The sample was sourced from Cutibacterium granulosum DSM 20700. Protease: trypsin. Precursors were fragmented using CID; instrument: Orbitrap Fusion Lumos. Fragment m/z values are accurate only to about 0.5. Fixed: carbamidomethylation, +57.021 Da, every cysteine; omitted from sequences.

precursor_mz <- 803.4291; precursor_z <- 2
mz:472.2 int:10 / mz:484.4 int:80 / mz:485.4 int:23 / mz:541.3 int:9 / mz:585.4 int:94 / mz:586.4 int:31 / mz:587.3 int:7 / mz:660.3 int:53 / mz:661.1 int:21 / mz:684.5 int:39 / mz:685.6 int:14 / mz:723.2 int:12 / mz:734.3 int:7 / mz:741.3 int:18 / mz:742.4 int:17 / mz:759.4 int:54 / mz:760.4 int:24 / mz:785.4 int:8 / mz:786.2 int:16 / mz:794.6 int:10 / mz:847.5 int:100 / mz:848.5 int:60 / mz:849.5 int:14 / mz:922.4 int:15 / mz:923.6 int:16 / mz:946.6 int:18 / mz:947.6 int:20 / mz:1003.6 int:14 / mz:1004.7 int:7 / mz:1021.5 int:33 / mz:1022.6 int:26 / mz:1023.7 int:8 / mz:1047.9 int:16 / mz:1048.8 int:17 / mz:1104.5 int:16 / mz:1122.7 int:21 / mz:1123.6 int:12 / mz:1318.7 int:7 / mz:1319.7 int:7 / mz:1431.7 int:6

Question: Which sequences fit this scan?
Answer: {"ATDPSSTVYVTPLVR": "99%"}

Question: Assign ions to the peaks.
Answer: b(5) (472.2), y(4) (484.4), y(4) isotope (485.4), b(6)-H2O (541.3), y(5) (585.4), y(5) isotope (586.4), b(7) (660.3), b(7) isotope (661.1), y(6) (684.5), y(6) isotope (685.6), b(8)-H2O (741.3), b(8) (759.4), b(8) isotope (760.4), precursor-H2O^2 (794.6), y(7) (847.5), y(7) isotope (848.5), b(9) (922.4), y(8) (946.6), b(10)-H2O (1003.6), b(10)-H2O isotope (1004.7), b(10) (1021.5), b(10) isotope (1022.6), b(11)-H2O (1104.5), b(11) (1122.7), b(11) isotope (1123.6), y(12) (1318.7), b(14) (1431.7)

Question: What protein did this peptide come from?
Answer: Dihydrolipoamide acyltransferase (L860_08340, A0A9X5R0G5), residues 84 to 98; it is shared, with other genes numbering 1.

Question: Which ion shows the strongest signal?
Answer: m/z 847.5 is labelled y(7), which refers to the last 7 residues (YVTPLVR), charge 1+.